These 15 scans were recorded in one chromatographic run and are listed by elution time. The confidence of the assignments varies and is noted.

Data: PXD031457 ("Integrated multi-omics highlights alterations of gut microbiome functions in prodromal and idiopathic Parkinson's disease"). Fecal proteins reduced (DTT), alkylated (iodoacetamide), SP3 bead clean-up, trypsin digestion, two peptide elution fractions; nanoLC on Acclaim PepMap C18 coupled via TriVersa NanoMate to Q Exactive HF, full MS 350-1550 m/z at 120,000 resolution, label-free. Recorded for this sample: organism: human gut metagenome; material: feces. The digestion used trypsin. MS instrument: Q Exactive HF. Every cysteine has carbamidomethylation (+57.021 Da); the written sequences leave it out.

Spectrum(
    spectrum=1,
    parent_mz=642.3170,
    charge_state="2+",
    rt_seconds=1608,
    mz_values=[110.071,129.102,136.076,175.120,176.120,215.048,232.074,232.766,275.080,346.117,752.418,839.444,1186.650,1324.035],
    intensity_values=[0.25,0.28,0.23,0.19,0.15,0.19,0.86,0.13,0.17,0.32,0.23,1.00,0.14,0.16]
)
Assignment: ACNVSGAAIHQR
Assignment confidence: strong
Interpreted peaks: 839.444: y8, 232.074: b2, 346.117: b3, 110.071: Imm-H, 752.418: y7, 175.120: y1, 275.080: internal CN

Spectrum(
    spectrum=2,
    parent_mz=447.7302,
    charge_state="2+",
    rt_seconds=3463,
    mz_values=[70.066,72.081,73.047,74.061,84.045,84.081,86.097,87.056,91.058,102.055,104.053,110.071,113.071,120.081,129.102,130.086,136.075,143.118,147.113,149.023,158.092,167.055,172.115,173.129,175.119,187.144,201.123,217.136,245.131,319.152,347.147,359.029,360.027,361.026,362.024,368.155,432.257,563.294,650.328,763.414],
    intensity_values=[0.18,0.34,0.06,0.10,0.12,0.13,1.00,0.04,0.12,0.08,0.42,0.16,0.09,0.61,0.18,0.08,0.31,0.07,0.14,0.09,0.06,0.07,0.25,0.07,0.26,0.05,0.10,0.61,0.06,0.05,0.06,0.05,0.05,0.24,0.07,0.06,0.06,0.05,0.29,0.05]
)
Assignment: MLSMSGIR
Assignment confidence: strong
Close rivals: MISRMEK (very weak)
More than one sequence is compatible with the scan.
Interpreted peaks under the best match: 86.097: Imm-L/I, 217.136: a2, 104.053: Imm-M, 650.328: y6, 175.119: y1, 201.123: internal LS, 173.129: internal LS-CO, 245.131: b2, 158.092: y1-NH3, 432.257: y4, 563.294: y5, 763.414: y7

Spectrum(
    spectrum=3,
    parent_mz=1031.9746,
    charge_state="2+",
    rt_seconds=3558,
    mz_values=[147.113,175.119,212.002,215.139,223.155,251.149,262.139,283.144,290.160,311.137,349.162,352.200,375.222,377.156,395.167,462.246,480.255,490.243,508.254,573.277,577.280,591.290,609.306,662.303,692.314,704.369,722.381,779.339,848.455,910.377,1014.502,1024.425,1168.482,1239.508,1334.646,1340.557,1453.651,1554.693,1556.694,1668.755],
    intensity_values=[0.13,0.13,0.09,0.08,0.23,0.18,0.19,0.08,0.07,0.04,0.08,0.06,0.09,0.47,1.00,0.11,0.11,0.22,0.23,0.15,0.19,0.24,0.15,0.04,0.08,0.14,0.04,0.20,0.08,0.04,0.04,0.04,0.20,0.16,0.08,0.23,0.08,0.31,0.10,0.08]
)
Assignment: EQHITITAGSNMSDSDIDK as its M+1 isotope
Assignment confidence: very strong
Interpreted peaks: 395.167: b3, 377.156: b3-H2O, 1554.693: y15, 591.290: b5-H2O, 508.254: b4, 1340.557: y13, 223.155: internal HI-CO, 490.243: y4, 1168.482: y11, 779.339: y7, 262.139: y2, 577.280: y5, 251.149: internal HI, 1239.508: y12, 609.306: b5, 704.369: b6-H2O, 147.113: y1, 480.255: a4, 375.222: y3, 1453.651: y14, 215.139: internal IT, 692.314: y6, 352.200: internal HIT, 910.377: y8, 722.381: b6, 1024.425: y9

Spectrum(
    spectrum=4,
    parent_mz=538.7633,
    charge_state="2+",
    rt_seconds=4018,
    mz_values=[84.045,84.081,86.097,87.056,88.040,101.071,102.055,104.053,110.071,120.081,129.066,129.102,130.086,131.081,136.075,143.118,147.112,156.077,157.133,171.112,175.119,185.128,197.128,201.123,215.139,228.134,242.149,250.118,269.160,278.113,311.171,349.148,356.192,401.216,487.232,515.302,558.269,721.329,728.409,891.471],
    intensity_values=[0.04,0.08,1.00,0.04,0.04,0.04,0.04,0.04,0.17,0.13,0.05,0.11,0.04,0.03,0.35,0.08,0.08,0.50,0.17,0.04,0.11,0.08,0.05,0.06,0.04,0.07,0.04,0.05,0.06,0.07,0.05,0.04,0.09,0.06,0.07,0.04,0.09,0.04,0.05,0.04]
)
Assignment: AGLNYAMSLH
Assignment confidence: very strong
Interpreted peaks: 86.097: Imm-L/I, 156.077: y1, 136.075: Imm-Y, 110.071: Imm-H, 356.192: b4, 558.269: y5, 143.118: internal GL-CO, 278.113: internal NY, 228.134: internal LN, 487.232: y4, 269.160: y2, 201.123: internal SL, 250.118: internal NY-CO, 129.066: b2, 104.053: Imm-M, 171.112: internal GL, 87.056: Imm-N, 242.149: b3, 349.148: internal NYA, 721.329: b7, 101.071: a2

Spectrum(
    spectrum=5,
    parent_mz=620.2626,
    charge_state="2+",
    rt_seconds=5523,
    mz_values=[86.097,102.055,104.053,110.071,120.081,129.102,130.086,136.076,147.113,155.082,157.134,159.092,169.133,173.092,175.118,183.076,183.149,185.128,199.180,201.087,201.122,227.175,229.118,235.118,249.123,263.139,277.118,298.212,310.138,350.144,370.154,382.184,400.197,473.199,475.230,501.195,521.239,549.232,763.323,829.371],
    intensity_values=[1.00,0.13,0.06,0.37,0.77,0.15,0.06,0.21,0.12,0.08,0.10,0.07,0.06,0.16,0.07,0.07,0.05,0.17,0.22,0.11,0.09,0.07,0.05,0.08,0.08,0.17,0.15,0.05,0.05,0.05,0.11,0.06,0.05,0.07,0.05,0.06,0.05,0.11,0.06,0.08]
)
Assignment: EAFEMTMHPF
Assignment confidence: moderate
Interpreted peaks: 120.081: Imm-F, 110.071: Imm-H, 263.139: y2, 173.092: a2, 102.055: a1, 201.087: b2, 370.154: internal TMH, 183.076: b2-H2O, 382.184: y3-H2O, 104.053: Imm-M, 501.195: internal MTMH, 763.323: y6, 400.197: y3

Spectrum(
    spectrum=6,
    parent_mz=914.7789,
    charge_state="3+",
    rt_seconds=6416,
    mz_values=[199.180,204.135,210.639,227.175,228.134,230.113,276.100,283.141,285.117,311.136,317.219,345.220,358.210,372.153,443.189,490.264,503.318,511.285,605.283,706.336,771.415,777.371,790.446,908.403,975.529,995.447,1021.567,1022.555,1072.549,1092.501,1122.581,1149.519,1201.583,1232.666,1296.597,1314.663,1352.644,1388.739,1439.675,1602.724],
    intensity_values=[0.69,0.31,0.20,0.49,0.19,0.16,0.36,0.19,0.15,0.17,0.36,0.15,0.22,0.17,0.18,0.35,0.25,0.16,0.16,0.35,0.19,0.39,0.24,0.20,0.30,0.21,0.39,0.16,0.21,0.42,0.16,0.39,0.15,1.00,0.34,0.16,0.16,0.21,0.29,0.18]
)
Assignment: FATNAANLNITNSIFGPSMATDGSAGAK as its M+1 isotope
Assignment confidence: strong
Interpreted peaks: 1092.501: y12, 1149.519: y13, 777.371: y9, 490.264: y6, 706.336: y8, 1296.597: y14, 995.447: y11, 908.403: y10, 605.283: y7, 1314.663: b13-H2O

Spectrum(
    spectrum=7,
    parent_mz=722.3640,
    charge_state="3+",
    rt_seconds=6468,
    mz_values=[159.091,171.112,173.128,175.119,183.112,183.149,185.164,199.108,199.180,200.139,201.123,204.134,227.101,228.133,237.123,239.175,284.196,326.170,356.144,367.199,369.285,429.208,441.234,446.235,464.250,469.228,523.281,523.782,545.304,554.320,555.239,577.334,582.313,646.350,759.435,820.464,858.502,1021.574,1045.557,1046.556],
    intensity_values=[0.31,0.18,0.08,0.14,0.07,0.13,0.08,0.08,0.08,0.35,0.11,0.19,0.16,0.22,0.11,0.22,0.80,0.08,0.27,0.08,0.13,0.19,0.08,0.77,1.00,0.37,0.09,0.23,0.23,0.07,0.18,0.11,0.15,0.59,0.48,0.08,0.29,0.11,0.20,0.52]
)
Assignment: NLSSPIDNDWYVITVPSSR as its M+2 isotope
Assignment confidence: strong
Interpreted peaks: 446.235: y4, 646.350: y6, 759.435: y7, 200.139: a2, 159.091: Imm-W, 858.502: y8, 545.304: y5, 228.133: b2, 429.208: y4-NH3, 555.239: internal PIDND, 175.119: y1, 1021.574: y9, 326.170: internal PID

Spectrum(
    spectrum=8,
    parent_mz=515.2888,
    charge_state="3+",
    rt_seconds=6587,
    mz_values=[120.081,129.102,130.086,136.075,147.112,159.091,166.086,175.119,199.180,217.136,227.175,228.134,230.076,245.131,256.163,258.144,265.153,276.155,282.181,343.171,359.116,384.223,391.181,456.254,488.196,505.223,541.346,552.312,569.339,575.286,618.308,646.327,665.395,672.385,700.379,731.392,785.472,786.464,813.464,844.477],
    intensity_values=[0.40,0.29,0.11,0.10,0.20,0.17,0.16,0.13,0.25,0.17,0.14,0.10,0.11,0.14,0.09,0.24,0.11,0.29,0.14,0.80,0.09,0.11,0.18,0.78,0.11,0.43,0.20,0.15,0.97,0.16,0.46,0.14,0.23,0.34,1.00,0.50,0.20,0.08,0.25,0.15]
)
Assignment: unidentified

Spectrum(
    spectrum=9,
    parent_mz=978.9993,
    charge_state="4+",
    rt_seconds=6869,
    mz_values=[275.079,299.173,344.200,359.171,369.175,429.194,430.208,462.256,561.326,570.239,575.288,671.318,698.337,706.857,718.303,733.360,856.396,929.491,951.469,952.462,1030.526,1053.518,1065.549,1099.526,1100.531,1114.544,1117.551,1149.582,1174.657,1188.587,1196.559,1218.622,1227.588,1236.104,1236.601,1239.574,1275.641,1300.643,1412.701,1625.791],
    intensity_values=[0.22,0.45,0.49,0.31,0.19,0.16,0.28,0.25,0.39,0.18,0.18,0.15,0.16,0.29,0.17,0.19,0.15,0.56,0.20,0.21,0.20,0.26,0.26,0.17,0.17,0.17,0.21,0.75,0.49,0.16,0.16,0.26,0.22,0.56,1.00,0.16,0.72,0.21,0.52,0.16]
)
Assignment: LVMLNALEDAELKPEDIDYINVHGTSTPVGDVSEVK as its M+2 isotope
Assignment confidence: strong
Interpreted peaks: 1236.601: y23^2 isotope, 1275.641: y13, 929.491: y9, 1236.104: y23^2, 1412.701: y14, 344.200: b3, 299.173: internal LNA, 561.326: y5, 706.857: y14^2, 430.208: internal MLNA, 1053.518: b10-NH3, 1065.549: y20^2, 1218.622: y12, 462.256: y4, 1227.588: y23-NH3^2, 1117.551: y11, 1030.526: y10, 951.469: y18^2, 733.360: y7, 369.175: internal PVGD, 570.239: internal PEDID, 1114.544: y21-NH3^2, 1100.531: y11-NH3, 698.337: y14-NH3^2, 1625.791: y16

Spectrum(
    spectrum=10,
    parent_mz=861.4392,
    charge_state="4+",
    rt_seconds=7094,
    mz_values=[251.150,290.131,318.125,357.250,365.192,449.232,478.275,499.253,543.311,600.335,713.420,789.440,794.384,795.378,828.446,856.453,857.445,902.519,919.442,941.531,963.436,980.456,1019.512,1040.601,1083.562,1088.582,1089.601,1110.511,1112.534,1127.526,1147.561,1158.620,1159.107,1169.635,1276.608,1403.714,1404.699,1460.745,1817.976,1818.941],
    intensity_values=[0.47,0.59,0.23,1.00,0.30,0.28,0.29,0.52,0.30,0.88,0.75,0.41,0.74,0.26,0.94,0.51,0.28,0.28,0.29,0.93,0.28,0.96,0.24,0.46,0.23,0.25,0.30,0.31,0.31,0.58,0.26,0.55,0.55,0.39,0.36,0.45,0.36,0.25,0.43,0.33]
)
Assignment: LHNLNSN(+0.98)WFPEGSKPFIYQEVIDLGGEPIK
Assignment confidence: weak
Close rivals: LHNLN(+0.98)SNWFPEGSKPFIYQEVIDLGGEPIK (weak)
Too few site-determining ions to place the modification firmly.
Interpreted peaks under the best match: 357.250: y3, 980.456: b8, 828.446: y8, 941.531: y9, 600.335: y6, 713.420: y7, 794.384: b7, 1127.526: b9, 1158.620: y21^2, 499.253: internal PEGSK, 251.150: b2, 1040.601: y10, 1817.976: y16, 1169.635: y11, 1110.511: b9-NH3, 365.192: b3, 543.311: y5, 478.275: b4, 963.436: b8-NH3, 1460.745: y13

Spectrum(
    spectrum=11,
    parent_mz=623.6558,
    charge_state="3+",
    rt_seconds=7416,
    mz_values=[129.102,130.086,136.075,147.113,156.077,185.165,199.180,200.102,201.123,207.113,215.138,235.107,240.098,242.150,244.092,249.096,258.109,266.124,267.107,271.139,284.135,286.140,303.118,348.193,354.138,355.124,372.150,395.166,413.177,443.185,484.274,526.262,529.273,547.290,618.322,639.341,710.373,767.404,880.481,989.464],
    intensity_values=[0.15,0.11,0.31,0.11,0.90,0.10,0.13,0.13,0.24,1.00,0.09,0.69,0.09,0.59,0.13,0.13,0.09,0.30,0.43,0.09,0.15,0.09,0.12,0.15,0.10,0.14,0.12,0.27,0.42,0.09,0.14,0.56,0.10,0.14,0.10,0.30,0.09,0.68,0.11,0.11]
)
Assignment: SFLQAAQQDLGALLEQH
Assignment confidence: very strong
Interpreted peaks: 207.113: a2, 156.077: y1, 235.107: b2, 767.404: y7, 242.150: internal LQ, 526.262: y4, 267.107: y2-NH3, 413.177: y3, 266.124: y2-H2O, 639.341: y5, 395.166: y3-H2O, 284.135: y2, 348.193: b3, 484.274: internal LLEQ, 547.290: b5, 244.092: internal QD, 200.102: internal QA, 372.150: internal QQD, 880.481: y8, 989.464: b9, 529.273: b5-H2O, 618.322: b6, 258.109: internal EQ, 240.098: internal EQ-H2O, 443.185: internal AQQD, 271.139: internal QAA, 286.140: internal DLG

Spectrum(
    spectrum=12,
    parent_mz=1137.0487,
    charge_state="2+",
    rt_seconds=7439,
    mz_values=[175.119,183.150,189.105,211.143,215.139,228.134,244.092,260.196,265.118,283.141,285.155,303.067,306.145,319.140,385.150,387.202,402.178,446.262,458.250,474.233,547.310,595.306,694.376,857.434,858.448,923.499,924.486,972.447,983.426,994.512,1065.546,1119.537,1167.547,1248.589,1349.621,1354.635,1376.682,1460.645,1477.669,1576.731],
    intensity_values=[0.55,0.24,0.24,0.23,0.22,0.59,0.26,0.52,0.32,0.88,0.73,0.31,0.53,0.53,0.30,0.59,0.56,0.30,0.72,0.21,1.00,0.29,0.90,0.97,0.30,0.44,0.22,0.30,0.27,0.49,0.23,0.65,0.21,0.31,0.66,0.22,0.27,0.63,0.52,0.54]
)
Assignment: INGFTYVQTEFDYFTGELK as its M+1 isotope
Assignment confidence: very strong
Interpreted peaks: 547.310: y5, 857.434: y7, 694.376: y6, 285.155: b3, 1349.621: y11, 1119.537: y9, 1460.645: y12-NH3, 228.134: b2, 1576.731: y13, 306.145: internal GFT, 319.140: internal NGF, 1477.669: y12, 260.196: y2, 265.118: internal TY, 1248.589: y10, 446.262: y4

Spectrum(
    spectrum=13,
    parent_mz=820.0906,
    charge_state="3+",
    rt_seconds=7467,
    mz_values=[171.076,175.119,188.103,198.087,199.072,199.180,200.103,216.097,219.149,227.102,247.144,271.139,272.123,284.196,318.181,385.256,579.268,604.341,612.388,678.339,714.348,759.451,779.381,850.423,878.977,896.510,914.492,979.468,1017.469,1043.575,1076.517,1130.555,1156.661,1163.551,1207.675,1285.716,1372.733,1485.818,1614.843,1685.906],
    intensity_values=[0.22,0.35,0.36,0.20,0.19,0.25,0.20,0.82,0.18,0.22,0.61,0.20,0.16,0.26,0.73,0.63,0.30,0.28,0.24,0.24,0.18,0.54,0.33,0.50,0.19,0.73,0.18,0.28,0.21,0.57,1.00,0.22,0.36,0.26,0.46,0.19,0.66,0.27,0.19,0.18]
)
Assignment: NTNTAQAAAELSELFHFNIPLR as its M+1 isotope
Assignment confidence: very strong
Interpreted peaks: 1076.517: b20-H2O^2, 216.097: b2, 896.510: y7, 1372.733: y11, 385.256: y3, 1043.575: y8, 759.451: y6, 188.103: a2, 1156.661: y9, 175.119: y1, 1485.818: y12, 612.388: y5, 198.087: b2-H2O, 200.103: internal AQ, 271.139: internal AQA, 1285.716: y10, 199.072: b2-NH3, 878.977: y15^2, 1614.843: y13, 1685.906: y14, 914.492: y16^2, 272.123: internal AAE

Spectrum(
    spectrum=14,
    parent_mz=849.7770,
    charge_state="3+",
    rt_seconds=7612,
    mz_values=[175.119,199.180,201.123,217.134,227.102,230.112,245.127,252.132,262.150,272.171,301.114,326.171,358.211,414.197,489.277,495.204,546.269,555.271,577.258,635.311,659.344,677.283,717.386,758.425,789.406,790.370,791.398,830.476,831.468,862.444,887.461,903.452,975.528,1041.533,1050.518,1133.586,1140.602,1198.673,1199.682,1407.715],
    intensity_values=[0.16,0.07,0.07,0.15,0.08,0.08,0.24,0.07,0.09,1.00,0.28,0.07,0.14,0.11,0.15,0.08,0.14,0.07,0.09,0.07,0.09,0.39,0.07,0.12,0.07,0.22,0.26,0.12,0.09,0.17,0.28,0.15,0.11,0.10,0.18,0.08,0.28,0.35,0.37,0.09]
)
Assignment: TQSMTDAAN(+0.98)SIIIPATVLIDNISR as its M+2 isotope
Assignment confidence: strong
Interpreted peaks: 1199.682: y11 isotope, 1198.673: y11, 245.127: y2-NH3, 175.119: y1, 489.277: y4, 358.211: y3-NH3, 830.476: y7, 262.150: y2, 230.112: b2, 717.386: y6

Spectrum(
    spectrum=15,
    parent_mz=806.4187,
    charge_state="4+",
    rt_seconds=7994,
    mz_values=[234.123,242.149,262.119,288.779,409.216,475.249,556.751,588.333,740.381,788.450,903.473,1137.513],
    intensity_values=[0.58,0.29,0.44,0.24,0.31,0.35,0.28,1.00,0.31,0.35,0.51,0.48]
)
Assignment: NFIQQEVDYILLAPVTETGWDTVLQEAK as its M+2 isotope
Assignment confidence: weak
Interpreted peaks: 588.333: y5, 234.123: a2, 903.473: y8, 1137.513: b9, 262.119: b2, 475.249: y4, 788.450: y7, 242.149: internal IQ